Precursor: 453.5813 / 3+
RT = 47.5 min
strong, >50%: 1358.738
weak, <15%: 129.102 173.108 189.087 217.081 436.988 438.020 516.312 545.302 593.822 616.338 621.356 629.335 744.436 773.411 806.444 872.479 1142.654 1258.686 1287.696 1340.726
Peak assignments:
129.102,y1-H2O+
189.087,a2+
217.081,b2+
516.312,y5+
629.335,y13++
773.411,y8+
872.479,y9+
1142.654,y12+
Suggested sequence: TDAAKVDAALNAAK - 90%
PTMs: none
Elemental formula: C57H99N17O21
Theoretical neutral mass: 1357.7201 Da
Precursor error: +1.4 ppm
Cleavages seen: 5 of 13
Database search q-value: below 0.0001
Precursor neutral mass: 1357.722 Da

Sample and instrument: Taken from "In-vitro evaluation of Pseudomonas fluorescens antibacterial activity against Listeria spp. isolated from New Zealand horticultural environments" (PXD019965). Sample from Pseudomonas fluorescens. Experimental condition: material: cells; medium: BHI broth; time: 24 h growth; extract: whole-cell lysate, tryptic digest. Digested with trypsin. The spectra were recorded on TripleTOF 6600.